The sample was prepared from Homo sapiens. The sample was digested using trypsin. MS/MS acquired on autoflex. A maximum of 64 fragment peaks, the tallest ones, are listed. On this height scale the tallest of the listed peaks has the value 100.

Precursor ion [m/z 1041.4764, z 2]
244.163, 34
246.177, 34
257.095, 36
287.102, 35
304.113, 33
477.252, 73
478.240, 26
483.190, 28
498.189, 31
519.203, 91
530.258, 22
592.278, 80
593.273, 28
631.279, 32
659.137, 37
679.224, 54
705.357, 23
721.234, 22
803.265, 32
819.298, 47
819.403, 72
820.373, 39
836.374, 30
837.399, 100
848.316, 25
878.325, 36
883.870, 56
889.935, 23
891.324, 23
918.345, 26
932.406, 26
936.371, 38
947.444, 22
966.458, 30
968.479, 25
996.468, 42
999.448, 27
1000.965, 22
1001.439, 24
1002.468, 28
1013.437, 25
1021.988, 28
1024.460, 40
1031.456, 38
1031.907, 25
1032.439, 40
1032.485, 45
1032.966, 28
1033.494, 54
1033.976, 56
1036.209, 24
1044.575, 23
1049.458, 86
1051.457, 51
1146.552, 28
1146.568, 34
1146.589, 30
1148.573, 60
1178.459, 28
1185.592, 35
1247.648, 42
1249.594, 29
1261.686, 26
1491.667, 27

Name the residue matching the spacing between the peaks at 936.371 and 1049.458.
The residue matching the gap of 113.087 is leucine or isoleucine (L/I), residue mass 113.084.

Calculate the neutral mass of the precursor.
2080.938 Da, which is the difference m/z − 1.00728 multiplied by 2.

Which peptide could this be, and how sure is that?
STDSQC(+57.02)GTVIDVNIDC(+57.02)AVK
Certainty: confident

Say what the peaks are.
- 246.177: y2
- 477.252: y4
- 592.278: y5
- 705.357: y6
- 819.403: y7
- 1033.494: y9
- 1146.589: y10
- 889.935: y16^2
- 947.444: y17^2
- 304.113: b3
- 519.203: b5
- 679.224: b6
- 936.371: b9
- 1049.458: b10
- 837.399: y15-H2O^2
- 819.298: b8-H2O
- 918.345: b9-H2O
- 1031.456: b10-H2O
- 1032.439: b10-NH3
- 1032.485: p-H2O^2
- 1032.966: p-NH3^2

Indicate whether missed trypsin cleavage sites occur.
Count: 0.

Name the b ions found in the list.
b3, b5, b6, b9 and b10.

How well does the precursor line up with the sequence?
We calculate m/z 1041.4775, so the error is -1.1 ppm.

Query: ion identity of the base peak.
Identity of m/z 837.399: y15-H2O^2 - the last 15 residues (QCGTVIDVNIDCAVK), charge 2+ after loss of water.